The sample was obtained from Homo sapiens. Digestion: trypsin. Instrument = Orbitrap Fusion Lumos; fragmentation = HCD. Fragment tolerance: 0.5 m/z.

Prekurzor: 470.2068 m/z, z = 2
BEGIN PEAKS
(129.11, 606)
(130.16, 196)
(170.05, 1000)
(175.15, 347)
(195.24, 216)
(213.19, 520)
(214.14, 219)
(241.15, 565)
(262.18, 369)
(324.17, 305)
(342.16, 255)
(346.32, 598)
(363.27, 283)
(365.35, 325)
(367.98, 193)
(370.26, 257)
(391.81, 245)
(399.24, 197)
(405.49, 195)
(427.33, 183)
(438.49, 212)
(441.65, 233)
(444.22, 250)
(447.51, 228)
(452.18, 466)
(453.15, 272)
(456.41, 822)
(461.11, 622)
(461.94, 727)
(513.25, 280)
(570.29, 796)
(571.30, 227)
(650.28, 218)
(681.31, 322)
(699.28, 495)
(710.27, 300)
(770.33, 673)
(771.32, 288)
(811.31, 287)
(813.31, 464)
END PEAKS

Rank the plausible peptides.
KEFGDTGEG
Posterior probability: 0.98

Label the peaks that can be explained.
241.15 -> b2-NH3, 262.18 -> y3, 363.27 -> y4, 405.49 -> b3, 444.22 -> b4-H2O, 461.11 -> precursor-H2O++, 811.31 -> y8

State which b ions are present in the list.
b3.

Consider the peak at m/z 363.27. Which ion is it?
What appears at m/z 363.27 is y4, namely the last 4 residues (TGEG), charge 1+.

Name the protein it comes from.
Nucleobindin-1 (NUCB1, Q02818), residues 324 to 332.

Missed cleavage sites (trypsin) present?
The missed-cleavage count is 1, with no cut after K1.